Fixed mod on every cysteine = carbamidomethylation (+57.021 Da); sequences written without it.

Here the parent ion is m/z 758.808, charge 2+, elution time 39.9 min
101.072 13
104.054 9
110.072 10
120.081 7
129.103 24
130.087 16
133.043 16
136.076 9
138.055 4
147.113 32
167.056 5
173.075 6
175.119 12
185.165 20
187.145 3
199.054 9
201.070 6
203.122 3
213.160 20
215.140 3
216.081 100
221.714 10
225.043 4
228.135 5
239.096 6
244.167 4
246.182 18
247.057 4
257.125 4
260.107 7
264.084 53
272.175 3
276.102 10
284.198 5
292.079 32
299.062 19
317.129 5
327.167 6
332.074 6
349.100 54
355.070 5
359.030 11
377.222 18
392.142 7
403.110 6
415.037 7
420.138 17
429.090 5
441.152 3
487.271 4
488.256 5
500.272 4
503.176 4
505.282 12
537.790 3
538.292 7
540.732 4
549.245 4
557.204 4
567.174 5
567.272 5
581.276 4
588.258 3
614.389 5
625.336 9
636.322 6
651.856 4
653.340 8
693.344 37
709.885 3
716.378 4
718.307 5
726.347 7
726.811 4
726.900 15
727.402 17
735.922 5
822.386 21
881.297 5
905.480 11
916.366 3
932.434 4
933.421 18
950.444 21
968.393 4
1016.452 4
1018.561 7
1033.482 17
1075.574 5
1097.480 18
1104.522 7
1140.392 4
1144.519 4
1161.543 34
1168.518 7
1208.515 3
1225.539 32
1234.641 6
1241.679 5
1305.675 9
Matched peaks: 147.113 y1 +K | 246.182 y2 +V | 377.222 y3 +M | 505.282 y4 +Q | 636.322 y5 +M | 693.344 y6 +G | 822.386 y7 +E | 950.444 y8 +Q | 1097.480 y9 +M(ox) | 549.245 y9^2 | 1168.518 y10 +A | 1225.539 y11 +G | 292.079 b2 +CM | 349.100 b3 +G | 420.138 b4 +A | 567.174 b5 +M(ox) | 881.297 b8 +QEG | 1140.392 b10 +MQ | 129.103 y1-H2O | 130.087 y1-NH3 | 487.271 y4-H2O | 488.256 y4-NH3 | 932.434 y8-H2O | 933.421 y8-NH3 | 1033.482 y9-CH4SO | 540.732 y9-NH3^2 | 1104.522 y10-CH4SO | 1161.543 y11-CH4SO | 1208.515 y11-NH3 | 503.176 b5-CH4SO | 133.043 a1 | 264.084 a2 | 392.142 a4 | 726.811 parent-CH4SO^2 | 260.107 MQ internal | 276.102 M(ox)Q internal | 317.129 GMQ internal | 101.072 Imm-Q | 104.054 Imm-M
Interpretation: CMGAM(ox)QEGMQMVK
Reliability: very strong, 99%
PTMs: oxidation on M5 | Molecular formula: C58H101N17O20S5 | Calculated monoisotopic mass: 1515.6012 Da | Protein: 1-phosphatidylinositol 4,5-bisphosphate phosphodiesterase eta-2 (PLCH2, O75038) | Residues: 45-57 | Protein's organism: Homo sapiens | Residues whose order the peaks leave open: C1-M2

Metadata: The material is from Homo sapiens. Sample conditions: material: bladder tissue; method: LC-MS/MS, Q Exactive HF. The peptides come from proteins digested with trypsin. Ion dissociation was performed by HCD.